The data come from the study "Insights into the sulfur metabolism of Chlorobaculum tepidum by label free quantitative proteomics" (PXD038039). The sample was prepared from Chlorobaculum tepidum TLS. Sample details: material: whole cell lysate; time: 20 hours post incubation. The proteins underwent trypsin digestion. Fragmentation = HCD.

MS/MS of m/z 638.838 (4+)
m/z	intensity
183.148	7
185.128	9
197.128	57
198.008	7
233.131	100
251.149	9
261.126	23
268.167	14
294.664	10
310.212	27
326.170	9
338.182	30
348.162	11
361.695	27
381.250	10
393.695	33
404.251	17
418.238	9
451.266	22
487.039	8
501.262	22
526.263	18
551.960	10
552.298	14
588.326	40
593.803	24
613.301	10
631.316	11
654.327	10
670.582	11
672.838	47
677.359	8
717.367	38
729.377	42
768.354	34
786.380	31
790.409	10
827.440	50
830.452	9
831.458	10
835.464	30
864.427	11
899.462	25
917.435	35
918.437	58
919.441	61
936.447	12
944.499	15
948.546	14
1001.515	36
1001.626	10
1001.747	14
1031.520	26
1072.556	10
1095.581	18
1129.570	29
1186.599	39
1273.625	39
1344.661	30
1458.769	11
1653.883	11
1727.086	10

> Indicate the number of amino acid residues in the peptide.
24 residues long.

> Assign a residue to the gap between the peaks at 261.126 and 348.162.
Gap: 87.036 | Match: serine (S) | Residue mass: 87.032

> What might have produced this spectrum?
* M(ox)ISTTVHIPVIASGGAGNLEHLYR: firm, 99%

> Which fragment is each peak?
185.128 is IA internal | 197.128 is b2-CH4SO | 233.131 is a2 | 251.149 is HI internal | 261.126 is b2 | 294.664 is y4^2 | 310.212 is IPV internal | 338.182 is y2 | 348.162 is b3 | 381.250 is PVIA internal | 393.695 is b7^2 | 451.266 is y3 | 501.262 is y8^2 | 551.960 is y16^3 | 552.298 is y16^3+i | 588.326 is y4 | 593.803 is y11^2 | 631.316 is b6-H2O | 672.838 is y13^2 | 717.367 is y5 | 729.377 is y14^2 | 786.380 is b7 | 827.440 is y16^2 | 830.452 is y6 | 831.458 is y6+i | 835.464 is b8-CH4SO | 899.462 is b8 | 944.499 is y7 | 1001.515 is y8 | 1072.556 is y9 | 1095.581 is b10 | 1129.570 is y10 | 1186.599 is y11 | 1273.625 is y12 | 1344.661 is y13 | 1653.883 is y16

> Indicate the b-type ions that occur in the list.
b2, b3, b7, b8 and b10.

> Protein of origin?
Imidazole glycerol phosphate synthase subunit HisF (hisF, Q8KCB0), residues 189 to 212.

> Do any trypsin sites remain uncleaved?
No missed cleavages.